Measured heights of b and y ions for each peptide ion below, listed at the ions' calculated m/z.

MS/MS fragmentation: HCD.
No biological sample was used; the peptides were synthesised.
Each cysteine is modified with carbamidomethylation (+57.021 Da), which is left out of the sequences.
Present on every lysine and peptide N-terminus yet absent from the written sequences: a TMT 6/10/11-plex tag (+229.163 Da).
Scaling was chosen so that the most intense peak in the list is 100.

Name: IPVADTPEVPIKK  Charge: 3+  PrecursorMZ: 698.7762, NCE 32
343.254=62.99 <b1+>
367.270=2.00 <y2++>
376.276=6.00 <y1+>
472.339=33.01 <y4++>
521.873=16.00 <y5++>
539.375=4.00 <b3+>
586.394=1.00 <y6++>
610.413=3.00 <b4+>
634.921=22.00 <y7++>
685.445=32.01 <y8++>
725.440=17.00 <b5+>
733.534=4.00 <y2+>
742.958=5.00 <y9++>
778.477=11.00 <y10++>
826.487=14.00 <b6+>
828.011=3.00 <y11++>
846.618=2.00 <y3+>
860.026=2.00 <b12++>
876.537=100.00 <y12++>
943.670=36.01 <y4+>
1042.739=3.00 <y5+>
1052.583=10.00 <b8+>
1151.651=6.00 <b9+>
1171.781=1.00 <y6+>
1268.834=10.00 <y7+>
1369.882=1.00 <y8+>
1484.909=1.00 <y9+>

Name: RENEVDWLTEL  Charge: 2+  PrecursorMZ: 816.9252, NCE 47
132.102=6.00 <y1+>
386.271=7.00 <b1+>
429.238=8.00 <b5++>
486.751=100.00 <b6++>
515.314=3.00 <b2+>
579.791=4.00 <b7++>
629.357=3.00 <b3+>
636.333=1.00 <b8++>
758.399=13.00 <b4+>
857.468=4.00 <b5+>
972.495=47.00 <b6+>

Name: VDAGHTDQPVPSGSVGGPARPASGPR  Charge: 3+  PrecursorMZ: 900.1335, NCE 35
175.119=18.75 <y1+>
272.172=9.38 <y2+>
329.193=9.38 <y3+>
329.239=15.62 <b1+>
355.195=21.88 <b5++>
405.719=15.62 <b6++>
416.225=6.25 <y4+>
444.266=84.38 <b2+>
463.232=59.38 <b7++>
511.778=6.25 <y11++>
515.303=25.00 <b3+>
527.262=100.00 <b8++>
561.312=6.25 <y12++>
572.324=40.62 <b4+>
575.788=28.12 <b9++>
584.315=40.62 <y6+>
625.322=12.50 <b10++>
633.339=9.38 <y14++>
709.383=34.38 <b5+>
717.365=12.50 <b12++>
725.381=50.00 <y16++>
774.916=6.25 <y17++>
810.431=9.38 <b6+>
823.442=40.62 <y18++>
867.436=6.25 <b16++>
887.471=100.00 <y19++>
925.458=87.50 <b7+>
944.985=9.38 <y20++>
995.509=9.38 <y21++>
1022.549=9.38 <y11+>
1053.516=25.00 <b8+>
1064.038=6.25 <y22++>
1092.549=12.50 <y23++>
1128.067=37.50 <y24++>
1150.569=6.25 <b9+>
1185.581=18.75 <y25++>
1249.637=15.62 <b10+>
1262.641=12.50 <b25++>
1433.722=50.00 <b12+>
1449.756=31.25 <y16+>

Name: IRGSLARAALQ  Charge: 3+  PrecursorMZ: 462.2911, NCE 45
147.076=100.00 <y1+>
250.181=57.16 <b2++>
260.160=14.29 <y2+>
278.692=28.58 <b3++>
322.208=28.58 <b4++>
378.750=57.16 <b5++>
414.269=100.00 <b6++>
492.319=42.84 <b7++>
521.809=7.14 <y10++>
527.838=28.58 <b8++>
558.336=7.14 <y5+>
563.356=14.29 <b9++>
629.373=35.72 <y6+>
643.409=14.29 <b4+>
742.457=14.29 <y7+>
756.493=7.14 <b5+>
827.530=42.84 <b6+>
829.489=7.14 <y8+>
886.510=50.00 <y9+>

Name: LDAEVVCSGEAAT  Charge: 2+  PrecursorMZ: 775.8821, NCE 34
120.066=4.00 <y1+>
191.103=3.00 <y2+>
343.254=5.00 <b1+>
391.182=2.00 <y4+>
458.281=9.00 <b2+>
529.318=6.00 <b3+>
658.361=52.98 <b4+>
757.429=100.00 <b5+>
856.498=93.99 <b6+>
1016.528=24.00 <b7+>
1103.560=6.00 <b8+>
1160.582=8.00 <b9+>
1289.625=13.00 <b10+>
1360.662=3.00 <b11+>

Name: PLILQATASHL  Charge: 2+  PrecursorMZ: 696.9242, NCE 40
269.161=58.01 <y2+>
356.193=14.00 <y3+>
427.230=5.00 <y4+>
440.307=52.00 <b2+>
528.278=4.00 <y5+>
553.391=100.00 <b3+>
666.475=64.01 <b4+>
794.534=49.00 <b5+>
840.457=2.00 <y8+>
865.571=34.01 <b6+>
966.619=22.00 <b7+>
1037.656=7.00 <b8+>
1124.688=8.00 <b9+>

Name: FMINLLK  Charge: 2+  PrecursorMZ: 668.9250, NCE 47
376.276=48.00 <y1+>
377.239=100.00 <b1+>
489.360=24.00 <y2+>
508.279=74.02 <b2+>
602.444=9.00 <y3+>
621.363=25.00 <b3+>
716.487=9.00 <y4+>
735.406=38.99 <b4+>
829.571=4.00 <y5+>
848.490=6.00 <b5+>
960.611=2.00 <y6+>